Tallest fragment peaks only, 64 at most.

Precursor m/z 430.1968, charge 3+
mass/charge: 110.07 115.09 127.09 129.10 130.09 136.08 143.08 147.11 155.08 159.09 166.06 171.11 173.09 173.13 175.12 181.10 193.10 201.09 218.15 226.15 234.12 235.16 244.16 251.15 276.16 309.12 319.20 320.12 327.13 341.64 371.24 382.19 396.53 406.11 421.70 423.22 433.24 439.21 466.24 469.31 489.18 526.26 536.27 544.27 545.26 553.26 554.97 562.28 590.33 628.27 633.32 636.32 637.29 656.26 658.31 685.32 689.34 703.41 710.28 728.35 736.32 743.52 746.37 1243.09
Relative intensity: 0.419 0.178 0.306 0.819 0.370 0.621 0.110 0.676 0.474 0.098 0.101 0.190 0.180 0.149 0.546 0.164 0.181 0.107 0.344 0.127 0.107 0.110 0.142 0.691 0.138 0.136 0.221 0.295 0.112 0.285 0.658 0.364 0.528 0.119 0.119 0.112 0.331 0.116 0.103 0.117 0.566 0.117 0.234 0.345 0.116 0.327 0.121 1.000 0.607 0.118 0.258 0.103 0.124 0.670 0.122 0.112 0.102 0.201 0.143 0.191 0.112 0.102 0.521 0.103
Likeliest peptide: IHMGNCAENTAK (0.99)
PTMs: none | Calculated mass: 1287.5700 Da | Error: -1.1 ppm | Bonds covered: 10 of 11 | Organism: Mus musculus | Residues the ladder does not order: I1-H2
Explained peaks:
110.07: immonium H
129.10: y1-H2O
130.09: y1-NH3
147.11: y1
218.15: y2
251.15: b2
319.20: y3
320.12: b6-NH3++
382.19: b3
433.24: y4
439.21: b4
544.27: y5-H2O
545.26: y5-NH3
553.26: b5
562.28: y5
633.32: y6
656.26: b6
710.28: b7-NH3
736.32: y7

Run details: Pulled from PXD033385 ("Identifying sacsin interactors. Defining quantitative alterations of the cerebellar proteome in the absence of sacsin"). The study's record names Homo sapiens and Mus musculus. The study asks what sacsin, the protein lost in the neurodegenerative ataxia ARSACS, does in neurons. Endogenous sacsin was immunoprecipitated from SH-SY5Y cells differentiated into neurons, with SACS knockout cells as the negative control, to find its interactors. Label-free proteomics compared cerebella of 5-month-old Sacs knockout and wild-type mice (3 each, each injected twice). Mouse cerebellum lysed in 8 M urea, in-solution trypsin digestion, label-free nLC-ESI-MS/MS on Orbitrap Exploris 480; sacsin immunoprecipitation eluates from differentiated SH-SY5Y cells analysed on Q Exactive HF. The protease here was trypsin. Fragmentation used: HCD.